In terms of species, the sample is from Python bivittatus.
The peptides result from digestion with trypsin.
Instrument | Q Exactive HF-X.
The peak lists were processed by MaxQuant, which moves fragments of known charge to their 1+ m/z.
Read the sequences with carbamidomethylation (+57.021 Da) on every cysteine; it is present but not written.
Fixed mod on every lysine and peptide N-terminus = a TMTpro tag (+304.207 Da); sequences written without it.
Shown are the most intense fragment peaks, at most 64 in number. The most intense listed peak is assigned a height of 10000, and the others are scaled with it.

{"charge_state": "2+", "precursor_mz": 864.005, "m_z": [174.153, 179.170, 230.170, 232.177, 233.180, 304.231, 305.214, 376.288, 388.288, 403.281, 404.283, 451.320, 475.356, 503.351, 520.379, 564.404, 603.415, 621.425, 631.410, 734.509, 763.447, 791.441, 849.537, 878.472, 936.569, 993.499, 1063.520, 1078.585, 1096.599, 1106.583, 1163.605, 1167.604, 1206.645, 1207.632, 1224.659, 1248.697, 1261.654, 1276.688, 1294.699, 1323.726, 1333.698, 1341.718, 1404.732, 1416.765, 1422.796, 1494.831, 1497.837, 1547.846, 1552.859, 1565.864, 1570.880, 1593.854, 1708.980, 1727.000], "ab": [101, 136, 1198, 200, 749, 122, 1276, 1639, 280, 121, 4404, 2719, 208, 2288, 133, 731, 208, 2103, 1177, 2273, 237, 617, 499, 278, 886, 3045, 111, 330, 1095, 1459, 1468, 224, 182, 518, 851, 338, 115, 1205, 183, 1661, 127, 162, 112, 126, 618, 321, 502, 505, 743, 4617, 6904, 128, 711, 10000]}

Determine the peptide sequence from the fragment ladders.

A neutral mass of 1725.995 Da follows from the precursor at m/z 864.005 with charge 2+.

We read the y series from the C-terminus, starting from water plus a proton (19.018):
y1 451.320: +432.302 = K(+304.21)
y2 564.404: +113.084 = L/I
y3 621.425: +57.021 = G
y4 734.509: +113.084 = L/I
y5 849.537: +115.028 = D
y6 936.569: +87.032 = S
y7 1096.599: +160.030 = C(+57.02)
y8 1224.659: +128.060 = Q
y9 1323.726: +99.067 = V
From the final y ion to the whole peptide (MH+): 403.28 = V with the terminal +304.21

b ladder, starting at 1.007 for a proton, read from the N-terminus:
b1 404.283: +403.276 = V with the terminal +304.21
b2 503.351: +99.068 = V
b3 631.410: +128.059 = Q
b4 791.441: +160.031 = C(+57.02)
b5 878.472: +87.031 = S
b6 993.499: +115.027 = D
b7 1106.583: +113.084 = L/I
b8 1163.605: +57.022 = G
b9 1276.688: +113.083 = L/I
From the end of the b ladder to the whole peptide (MH+, less water): 432.30 = K(+304.21)

VVQCSDLGLK matches; calculated mass 1725.994 Da. The ladders do not distinguish L from I.

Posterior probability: 99%
Matched peaks: 305.214 -> cleaved tag; 376.288 -> a_1; 404.283 -> b_1; 451.320 -> y_1; 475.356 -> a_2; 503.351 -> b_2; 564.404 -> y_2; 603.415 -> a_3; 621.425 -> y_3; 631.410 -> b_3; 734.509 -> y_4; 763.447 -> a_4; 791.441 -> b_4; 849.537 -> y_5; 878.472 -> b_5; 936.569 -> y_6; 993.499 -> b_6; 1078.585 -> y_7-18; 1096.599 -> y_7; 1106.583 -> b_7; 1163.605 -> b_8; 1206.645 -> y_8-18; 1207.632 -> y_8-17; 1224.659 -> y_8; 1248.697 -> a_9; 1276.688 -> b_9; 1323.726 -> y_9; 1727.000 -> parent